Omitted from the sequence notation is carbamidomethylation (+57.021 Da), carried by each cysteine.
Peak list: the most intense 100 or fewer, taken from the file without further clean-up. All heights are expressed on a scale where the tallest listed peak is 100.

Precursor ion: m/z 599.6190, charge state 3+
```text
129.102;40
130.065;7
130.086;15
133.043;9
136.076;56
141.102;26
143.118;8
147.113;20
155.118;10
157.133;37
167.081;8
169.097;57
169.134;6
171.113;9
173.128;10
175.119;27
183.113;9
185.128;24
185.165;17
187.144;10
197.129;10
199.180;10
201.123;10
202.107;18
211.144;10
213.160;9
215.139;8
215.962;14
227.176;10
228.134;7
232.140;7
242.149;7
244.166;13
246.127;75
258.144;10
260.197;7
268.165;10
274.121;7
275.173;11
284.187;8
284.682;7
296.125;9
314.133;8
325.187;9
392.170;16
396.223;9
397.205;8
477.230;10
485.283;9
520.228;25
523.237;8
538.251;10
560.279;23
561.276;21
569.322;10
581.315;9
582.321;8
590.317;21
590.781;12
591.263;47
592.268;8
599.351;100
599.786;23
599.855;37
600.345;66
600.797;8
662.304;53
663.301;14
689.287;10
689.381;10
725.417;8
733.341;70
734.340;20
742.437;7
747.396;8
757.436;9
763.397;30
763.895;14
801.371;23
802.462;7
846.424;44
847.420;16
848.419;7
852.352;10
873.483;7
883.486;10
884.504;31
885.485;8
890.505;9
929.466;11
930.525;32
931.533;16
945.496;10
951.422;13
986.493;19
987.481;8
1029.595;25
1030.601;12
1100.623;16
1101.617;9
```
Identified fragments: imm C(cam) (133.043); imm Y (136.076); a2 (157.133); y1 (175.119); b2 (185.128); y2 (232.140); y3 (392.170); y4 (520.228); y5 (591.263); y5 13C (592.268); y6 (662.304); b6 (689.287); y7 (733.341); y7 13C (734.340); y8 (846.424); y8 13C (847.420); y8 13C2 (848.419); b7 (852.352); y9 (945.496); b8 (951.422)
Shortlist:
#1 AIESQCYVIAAAQCGR, 99%
PTMs: only the fixed ones
Chemical formula: C74H121N23O25S2
Calculated mass: 1795.8345 Da
Precursor mass error: +0.4 ppm
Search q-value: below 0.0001
Protein: Deaminated glutathione amidase (Nit1, Q8VDK1)
Organism: Mus musculus
Measured neutral mass: 1795.835 Da
Order not shown by the fragments: A1-I2, E3-C6

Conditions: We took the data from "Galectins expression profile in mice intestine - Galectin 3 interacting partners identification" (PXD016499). Species: Mus musculus. Experimental condition: strain: C57BL/6; material: jejunum enterocytes. Digested with trypsin. Fragmentation type: HCD.